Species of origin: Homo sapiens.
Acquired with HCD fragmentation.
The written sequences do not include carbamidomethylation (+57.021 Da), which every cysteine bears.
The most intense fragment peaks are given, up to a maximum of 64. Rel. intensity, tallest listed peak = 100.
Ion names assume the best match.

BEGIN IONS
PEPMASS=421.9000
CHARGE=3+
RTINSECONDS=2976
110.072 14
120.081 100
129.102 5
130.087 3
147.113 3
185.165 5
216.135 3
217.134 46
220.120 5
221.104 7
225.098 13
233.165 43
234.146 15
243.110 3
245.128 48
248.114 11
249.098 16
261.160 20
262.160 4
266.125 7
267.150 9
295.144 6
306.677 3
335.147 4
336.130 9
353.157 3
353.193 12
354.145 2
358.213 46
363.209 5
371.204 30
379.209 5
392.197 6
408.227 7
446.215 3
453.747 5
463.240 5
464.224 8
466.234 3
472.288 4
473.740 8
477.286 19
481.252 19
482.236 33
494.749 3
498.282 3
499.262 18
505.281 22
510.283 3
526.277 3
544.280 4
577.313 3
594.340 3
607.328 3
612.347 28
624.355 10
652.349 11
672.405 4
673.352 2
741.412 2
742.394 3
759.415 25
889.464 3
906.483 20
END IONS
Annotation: y1 +K at 147.11; y2 +S at 234.15; y3 +H at 371.20; y4 +Q at 499.26; y5 +I at 612.35; y5^2+ at 306.68; y6 +F at 759.42; y7 +F at 906.48; y7^2+ at 453.75; y8^2+ +L at 510.28; b2 +PF at 245.13; b3 +L at 358.21; b4 +F at 505.28; b5 +F at 652.35; y1-H2O at 129.10; y1-NH3 at 130.09; y2-H2O at 216.14; y3-H2O at 353.19; y4-H2O at 481.25; y4-NH3 at 482.24; y5-H2O at 594.34; y6-NH3 at 742.39; y7-NH3 at 889.46; a2 at 217.13; a4 at 477.29; a5 at 624.36; int HS at 225.10; int FL-CO at 233.17; int FL at 261.16; int QH at 266.13; int FF-CO at 267.15; int FF at 295.14; int QHS-H2O at 335.15; int QHS at 353.16; int IQH at 379.21; int FLF at 408.23; int FIQH at 526.28; immonium H at 110.07; immonium F at 120.08
Top candidate: PFLFFIQHSK (high, 99%)
Modifications: none; Elemental formula: C64H90N14O13; Calculated mass: 1262.6812 Da; Explained intensity: 84%